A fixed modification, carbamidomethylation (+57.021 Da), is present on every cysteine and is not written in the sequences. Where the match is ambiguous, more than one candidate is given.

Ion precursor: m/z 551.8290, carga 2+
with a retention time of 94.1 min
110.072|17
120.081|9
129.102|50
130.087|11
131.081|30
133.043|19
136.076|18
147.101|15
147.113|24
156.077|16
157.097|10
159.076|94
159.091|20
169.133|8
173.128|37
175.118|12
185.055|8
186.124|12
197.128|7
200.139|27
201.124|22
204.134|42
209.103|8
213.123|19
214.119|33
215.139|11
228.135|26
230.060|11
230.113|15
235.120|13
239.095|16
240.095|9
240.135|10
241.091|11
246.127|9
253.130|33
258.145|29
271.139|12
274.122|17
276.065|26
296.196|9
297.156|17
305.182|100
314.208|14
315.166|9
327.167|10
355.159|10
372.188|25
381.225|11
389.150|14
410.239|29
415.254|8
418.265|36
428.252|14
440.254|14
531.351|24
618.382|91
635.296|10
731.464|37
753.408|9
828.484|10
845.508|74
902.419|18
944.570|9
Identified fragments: y1 +K at 147.113; y2 +G at 204.134; y3 +T at 305.182; y4 +I at 418.265; y5 +L at 531.351; y6 +S at 618.382; y7 +I at 731.464; y8 +N at 845.508; y9 +V at 944.570; b2 +TG at 159.076; b3 +V at 258.145; b4 +N at 372.188; y1-H2O at 129.102; y1-NH3 at 130.087; y2-H2O at 186.124; y8-NH3 at 828.484; b3-H2O at 240.135; b4-NH3 at 355.159; a2 at 131.081; int(GV) at 157.097; int(IS-CO) at 173.128; int(IT-H2O) at 197.128; int(NI-CO) at 200.139; int(IS) at 201.124; int(VN) at 214.119; int(IT) at 215.139; int(NI) at 228.135; int(GVN) at 271.139; int(ISL-H2O) at 296.196; int(NIS-H2O) at 297.156; int(ISL) at 314.208; int(NIS) at 315.166; int(SLIT) at 415.254; int(NISL) at 428.252
First choice: TGVNISLITGK
Conf.: secure, 99%
Modifications: none
Calculated mass: 1101.6394 Da
Intensity explained: 69%
Backbone bonds with an ion: 9 of 10
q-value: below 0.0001
From protein: EF-hand domain-containing protein (CHLRE_16g650750v5, A0A2K3CSU1)
Protein positions: 99-109
Organism: Chlamydomonas reinhardtii
Measured neutral mass: 1101.643 Da
Order not fixed by the main ion series: T1-G2

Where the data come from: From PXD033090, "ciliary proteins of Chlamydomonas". Source organism: Chlamydomonas reinhardtii. Sample conditions: strain: 21gr (CC-1690, mt+); genotype: wild type; material: cilia. The peptides come from proteins digested with trypsin. Which instrument and fragmentation? Q Exactive HF and HCD.